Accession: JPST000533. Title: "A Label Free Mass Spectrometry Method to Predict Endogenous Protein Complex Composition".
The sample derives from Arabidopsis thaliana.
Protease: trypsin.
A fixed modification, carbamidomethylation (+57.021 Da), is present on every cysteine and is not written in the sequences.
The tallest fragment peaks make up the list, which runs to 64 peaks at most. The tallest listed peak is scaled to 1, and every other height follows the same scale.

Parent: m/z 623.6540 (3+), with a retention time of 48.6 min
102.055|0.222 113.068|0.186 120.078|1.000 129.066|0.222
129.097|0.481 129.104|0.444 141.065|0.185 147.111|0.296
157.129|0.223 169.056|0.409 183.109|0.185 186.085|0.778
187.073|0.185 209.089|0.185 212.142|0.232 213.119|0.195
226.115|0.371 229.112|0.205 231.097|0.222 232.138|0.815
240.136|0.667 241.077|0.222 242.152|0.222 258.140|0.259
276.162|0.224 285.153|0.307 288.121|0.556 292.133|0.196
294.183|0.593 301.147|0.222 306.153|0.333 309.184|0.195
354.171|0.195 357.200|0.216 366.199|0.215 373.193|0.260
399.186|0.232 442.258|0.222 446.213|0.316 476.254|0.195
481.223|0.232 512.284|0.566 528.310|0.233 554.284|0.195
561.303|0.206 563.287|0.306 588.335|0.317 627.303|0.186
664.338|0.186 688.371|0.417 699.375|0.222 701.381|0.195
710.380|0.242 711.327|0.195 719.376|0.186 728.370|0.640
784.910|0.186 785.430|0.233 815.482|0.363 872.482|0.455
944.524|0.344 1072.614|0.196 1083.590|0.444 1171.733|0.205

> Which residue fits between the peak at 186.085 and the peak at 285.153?
Subtraction gives 99.068, which matches the residue mass of valine (V) (99.068).

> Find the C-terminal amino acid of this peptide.
Lysine, written K.

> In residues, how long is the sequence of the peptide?
A total of 17 residues.

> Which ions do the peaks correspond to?
147.111 y1 +K, 294.183 y2 +F, 512.284 y4 +AF, 627.303 y5 +D, 728.370 y6 +T, 1083.590 y10, 186.085 b2 +GQ, 285.153 b3 +V, 711.327 y6-NH3, 719.376 y13-H2O(2+), 169.056 b2-NH3, 301.147 int DKG, 102.055 immonium E, 120.078 immonium F

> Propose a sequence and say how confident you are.
GQVEEDKGGIKTDAFFK
Est. probability: 99%

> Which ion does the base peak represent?
At m/z 120.078: immonium F, corresponding to the immonium ion of phenylalanine.